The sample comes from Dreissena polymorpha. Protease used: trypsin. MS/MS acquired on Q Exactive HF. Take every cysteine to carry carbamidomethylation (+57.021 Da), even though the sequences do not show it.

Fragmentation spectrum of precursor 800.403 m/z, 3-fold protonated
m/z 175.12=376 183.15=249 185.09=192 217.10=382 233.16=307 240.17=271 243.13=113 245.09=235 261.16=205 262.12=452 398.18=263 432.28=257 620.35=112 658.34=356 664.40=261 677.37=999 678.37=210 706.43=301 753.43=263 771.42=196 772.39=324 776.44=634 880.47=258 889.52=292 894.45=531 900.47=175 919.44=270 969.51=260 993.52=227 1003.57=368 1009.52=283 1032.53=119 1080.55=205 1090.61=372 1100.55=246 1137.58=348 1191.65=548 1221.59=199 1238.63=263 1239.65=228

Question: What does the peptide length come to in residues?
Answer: It has 20 residues.

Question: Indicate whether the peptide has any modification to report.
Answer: No reportable modification.

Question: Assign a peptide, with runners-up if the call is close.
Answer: FNPYHLFIETGSVDDFKIEK (confidence 99%)

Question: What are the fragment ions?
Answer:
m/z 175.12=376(?) 183.15=249(?) 185.09=192(?) 217.10=382(?) 233.16=307(?) 240.17=271(?) 243.13=113(?) 245.09=235(b2-NH3) 261.16=205(?) 262.12=452(b2) 398.18=263(internal PYH) 432.28=257(?) 620.35=112(?) 658.34=356(internal PYHLF) 664.40=261(y5) 677.37=999(?) 678.37=210(?) 706.43=301(?) 753.43=263(?) 771.42=196(internal PYHLFI) 772.39=324(b6) 776.44=634(?) 880.47=258(?) 889.52=292(?) 894.45=531(y7) 900.47=175(?) 919.44=270(b7) 969.51=260(?) 993.52=227(y8) 1003.57=368(?) 1009.52=283(?) 1032.53=119(b8) 1080.55=205(y9) 1090.61=372(?) 1100.55=246(?) 1137.58=348(y10) 1191.65=548(?) 1221.59=199(y11-NH3) 1238.63=263(y11) 1239.65=228(?)

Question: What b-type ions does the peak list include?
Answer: b2, b6, b7 and b8.

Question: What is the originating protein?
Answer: Coactosin-like protein (DPMN_149713, A0A9D4J1C8), residues 111 to 130.

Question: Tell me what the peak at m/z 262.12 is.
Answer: The ion at m/z 262.12 is b2, corresponding to the first 2 residues (FN), charge 1+.

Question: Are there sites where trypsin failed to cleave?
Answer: missed=1; after K17.